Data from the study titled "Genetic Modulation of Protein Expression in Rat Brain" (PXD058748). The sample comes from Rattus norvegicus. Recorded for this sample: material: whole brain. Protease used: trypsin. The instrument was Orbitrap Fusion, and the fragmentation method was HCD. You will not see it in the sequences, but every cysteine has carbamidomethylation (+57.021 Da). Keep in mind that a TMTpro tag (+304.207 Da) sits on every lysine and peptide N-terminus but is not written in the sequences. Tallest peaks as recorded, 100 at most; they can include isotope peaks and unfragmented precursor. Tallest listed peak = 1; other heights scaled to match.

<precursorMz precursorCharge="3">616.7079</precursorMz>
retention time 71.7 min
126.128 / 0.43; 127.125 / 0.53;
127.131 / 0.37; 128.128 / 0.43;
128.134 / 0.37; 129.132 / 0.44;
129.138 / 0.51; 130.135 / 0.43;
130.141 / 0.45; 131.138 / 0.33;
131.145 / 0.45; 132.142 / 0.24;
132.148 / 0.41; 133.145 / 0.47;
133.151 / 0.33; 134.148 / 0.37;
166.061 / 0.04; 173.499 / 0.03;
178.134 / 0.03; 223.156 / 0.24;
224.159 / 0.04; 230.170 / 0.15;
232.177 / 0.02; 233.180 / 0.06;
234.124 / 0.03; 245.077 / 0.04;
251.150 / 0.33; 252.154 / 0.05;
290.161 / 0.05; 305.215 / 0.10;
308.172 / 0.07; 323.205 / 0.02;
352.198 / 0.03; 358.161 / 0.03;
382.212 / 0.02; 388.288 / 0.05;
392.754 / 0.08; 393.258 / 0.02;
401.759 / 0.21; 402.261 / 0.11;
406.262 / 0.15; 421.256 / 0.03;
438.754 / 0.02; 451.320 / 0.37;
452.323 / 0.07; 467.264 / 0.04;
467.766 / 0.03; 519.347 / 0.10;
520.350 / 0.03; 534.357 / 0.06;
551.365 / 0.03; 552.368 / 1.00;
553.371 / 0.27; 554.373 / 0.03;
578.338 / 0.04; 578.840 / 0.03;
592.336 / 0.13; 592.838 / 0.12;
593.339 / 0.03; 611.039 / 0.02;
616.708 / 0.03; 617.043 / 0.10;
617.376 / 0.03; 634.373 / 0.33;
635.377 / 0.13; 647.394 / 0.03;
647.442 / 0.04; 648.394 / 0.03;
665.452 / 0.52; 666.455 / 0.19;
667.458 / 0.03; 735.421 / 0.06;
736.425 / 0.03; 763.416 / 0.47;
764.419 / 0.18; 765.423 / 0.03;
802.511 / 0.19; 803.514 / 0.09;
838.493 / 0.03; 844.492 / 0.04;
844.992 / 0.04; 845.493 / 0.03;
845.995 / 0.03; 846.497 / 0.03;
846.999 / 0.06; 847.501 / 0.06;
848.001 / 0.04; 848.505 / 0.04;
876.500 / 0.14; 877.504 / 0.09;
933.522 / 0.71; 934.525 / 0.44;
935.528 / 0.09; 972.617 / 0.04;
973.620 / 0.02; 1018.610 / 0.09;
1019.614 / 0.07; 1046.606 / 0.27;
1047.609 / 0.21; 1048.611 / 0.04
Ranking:
#1 TLDELGIHLTK: very strong
PTMs: only the fixed ones
Calculated monoisotopic mass: 1847.1013 Da
Precursor error: +0.3 ppm
Intensity explained: 92%
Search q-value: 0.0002
From protein: 116 kDa U5 small nuclear ribonucleoprotein component (Eftud2, F1LM66)
Protein positions: 392-402
Residues whose order the peaks leave open: none
Marked peaks: tag reporter (126.128), tag reporter (127.125), tag reporter (127.131), tag reporter (128.128), tag reporter (128.134), tag reporter (129.132), tag reporter (129.138), tag reporter (130.135), tag reporter (130.141), tag reporter (131.138), tag reporter (131.145), tag reporter (132.142), tag reporter (132.148), tag reporter (133.145), tag reporter (133.151), tag reporter (134.148), internal IH-CO (223.156), internal IH-CO 13C (224.159), internal DE (245.077), internal IH (251.150), internal IH 13C (252.154), tag ion (305.215), internal GIH (308.172), internal HLT (352.198), internal LDE (358.161), y4-H2O(2+) (392.754), y4-H2O(2+) 13C (393.258), y4(2+) (401.759), y4(2+) 13C (402.261), b1 (406.262), internal LGIH (421.256), y1 (451.320), y1 13C (452.323), b2 (519.347), b2 13C (520.350), y2-H2O (534.357), y2 (552.368), y2 13C (553.371), y2 13C2 (554.373), b8(2+) (592.336), b8(2+) 13C (592.838), b8(2+) 13C2 (593.339), p-NH3(3+) (611.039), p(3+) (616.708), b3 (634.373), b3 13C (635.377), y3-H2O (647.442), y3 (665.452), y3 13C (666.455), y3 13C2 (667.458), a4 (735.421), a4 13C (736.425), b4 (763.416), b4 13C (764.419), b4 13C2 (765.423), y4 (802.511), y4 13C (803.514), a5 (848.505), b5 (876.500), b5 13C (877.504), b6 (933.522), b6 13C (934.525), b6 13C2 (935.528), y6 (972.617), y6 13C (973.620), a7 (1018.610), a7 13C (1019.614), b7 (1046.606), b7 13C (1047.609), b7 13C2 (1048.611)